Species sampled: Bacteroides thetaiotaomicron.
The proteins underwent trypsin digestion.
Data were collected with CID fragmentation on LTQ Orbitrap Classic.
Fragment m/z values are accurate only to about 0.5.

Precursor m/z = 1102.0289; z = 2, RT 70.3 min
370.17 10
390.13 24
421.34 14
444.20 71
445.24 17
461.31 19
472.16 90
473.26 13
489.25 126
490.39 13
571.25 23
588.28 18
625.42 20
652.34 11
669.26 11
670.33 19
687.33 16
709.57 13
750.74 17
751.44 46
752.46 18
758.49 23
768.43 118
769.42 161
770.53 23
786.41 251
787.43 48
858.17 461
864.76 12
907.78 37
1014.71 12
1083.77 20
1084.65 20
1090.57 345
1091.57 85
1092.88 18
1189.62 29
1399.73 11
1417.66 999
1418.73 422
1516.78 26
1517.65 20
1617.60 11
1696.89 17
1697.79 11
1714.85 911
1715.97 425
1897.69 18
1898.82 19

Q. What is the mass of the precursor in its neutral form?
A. Result 2202.043 Da; calc: (m/z − 1.00728) × 2.

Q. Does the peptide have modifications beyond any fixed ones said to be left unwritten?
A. The answer is no.

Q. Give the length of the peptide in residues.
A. Residues: 20.

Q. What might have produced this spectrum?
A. GFNAVPTVPMVPESQLDDMR
How sure: confident

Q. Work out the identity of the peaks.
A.
y9: 1090.57
y10: 1189.62
y12: 1417.66
y13: 1516.78
y15: 1714.85
y15(2+): 858.17
y16(2+): 907.78
b4: 390.13
b5: 489.25
b7: 687.33
b8: 786.41
b5-NH3: 472.16
b7-NH3: 670.33
b8-H2O: 768.43
b8-NH3: 769.42
a8: 758.49
b5-NH3 isotope: 473.26
b5 isotope: 490.39
b8-NH3 isotope: 770.53
b8 isotope: 787.43
y9 isotope: 1091.57
y12 isotope: 1418.73
y13 isotope: 1517.65
y15 isotope: 1715.97